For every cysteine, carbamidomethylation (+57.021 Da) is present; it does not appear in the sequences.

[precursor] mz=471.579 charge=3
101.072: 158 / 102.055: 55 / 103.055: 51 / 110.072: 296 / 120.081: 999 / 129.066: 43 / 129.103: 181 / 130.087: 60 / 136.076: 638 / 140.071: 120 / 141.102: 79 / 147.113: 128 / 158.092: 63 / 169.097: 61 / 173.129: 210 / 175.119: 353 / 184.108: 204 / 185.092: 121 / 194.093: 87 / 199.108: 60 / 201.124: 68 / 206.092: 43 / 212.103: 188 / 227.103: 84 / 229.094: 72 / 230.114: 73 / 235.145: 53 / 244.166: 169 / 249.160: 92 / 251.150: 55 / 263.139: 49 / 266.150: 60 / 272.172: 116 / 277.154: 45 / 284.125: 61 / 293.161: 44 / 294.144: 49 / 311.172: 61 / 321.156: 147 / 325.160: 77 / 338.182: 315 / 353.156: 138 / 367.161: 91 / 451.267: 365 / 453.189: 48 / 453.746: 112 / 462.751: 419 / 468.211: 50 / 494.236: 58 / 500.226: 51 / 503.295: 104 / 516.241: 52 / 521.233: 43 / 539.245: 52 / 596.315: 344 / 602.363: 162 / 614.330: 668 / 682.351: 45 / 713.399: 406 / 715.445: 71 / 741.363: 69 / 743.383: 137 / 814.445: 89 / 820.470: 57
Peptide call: APEGTTLFGASHPK
Match probability: 0.90
Modifications: none
Elemental formula: C63H97N17O20
Calculated monoisotopic mass: 1411.7096 Da
Bonds covered: 5 of 13
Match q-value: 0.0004
Observed mass: 1411.715 Da
Peak labels:
120.08: imm(F)
596.32: y6
110.07: imm(H)
129.10: y1-H2O
244.17: y2
353.16: int. GASH
743.38: y7
147.11: y1
141.10: a2
169.10: b2
284.13: int. PEG
130.09: y1-NH3
102.06: imm(E)
539.25: b6-H2O

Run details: The runs appear to be proteomic (1 µg total) injections of what may be sand samples, possibly extracted with acetic acid. They fall into two groups (e1 and e2) with three runs each. Cleavage enzyme: trypsin. Peptide fragmentation: HCD.